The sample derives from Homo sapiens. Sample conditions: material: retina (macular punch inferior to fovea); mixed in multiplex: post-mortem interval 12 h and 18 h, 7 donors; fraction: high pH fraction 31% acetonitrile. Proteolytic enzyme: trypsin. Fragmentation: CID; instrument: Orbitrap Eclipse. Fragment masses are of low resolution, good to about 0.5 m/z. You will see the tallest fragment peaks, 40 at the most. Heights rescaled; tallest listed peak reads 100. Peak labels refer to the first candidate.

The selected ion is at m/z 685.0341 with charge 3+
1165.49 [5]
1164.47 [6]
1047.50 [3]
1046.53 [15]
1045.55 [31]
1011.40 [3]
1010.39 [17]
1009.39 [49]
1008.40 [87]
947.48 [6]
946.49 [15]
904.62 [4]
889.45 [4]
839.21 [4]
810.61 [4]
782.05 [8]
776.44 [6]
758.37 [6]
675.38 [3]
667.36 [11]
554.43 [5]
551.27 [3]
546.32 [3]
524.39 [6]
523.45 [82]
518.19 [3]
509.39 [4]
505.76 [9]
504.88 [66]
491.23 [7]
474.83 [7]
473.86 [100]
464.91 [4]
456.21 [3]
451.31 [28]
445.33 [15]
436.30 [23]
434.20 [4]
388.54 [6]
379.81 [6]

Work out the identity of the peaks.
y_4	434.20
y_5 +G	491.23
y_8²⁺ +C(+57.02)FL	456.21
y_9 +P	1008.40
y_9²⁺	504.88
y_10²⁺ +V	554.43
y_11 +G	1164.47
b_3 +(+304.21)-AAV	546.32
b_4 +E	675.38
b_5 +T	776.44
b_6 +L	889.45
b_6²⁺	445.33
b_7 +G	946.49
b_7²⁺	473.86
b_8 +V	1045.55
b_8²⁺	523.45
b_12²⁺	782.05
b_13²⁺ +G	810.61
b_15²⁺ +GM	904.62
b_5-H2O	758.37
b_7 13C	947.48
y_9 13C	1009.39
b_8 13C	1046.53
y_11 13C	1165.49

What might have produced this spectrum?
(+304.21)-AAVETLGVPC(+57.02)FLGGMAR
Confidence in the match: confident

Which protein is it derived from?
2-hydroxyacyl-CoA lyase 2 (ILVBL, A1L0T0), residues 306 to 322.

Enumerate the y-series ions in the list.
y4, y5, y8, y9, y10 and y11.

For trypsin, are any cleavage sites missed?
There are none.

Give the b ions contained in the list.
b3, b4, b5, b6, b7, b8, b12, b13 and b15.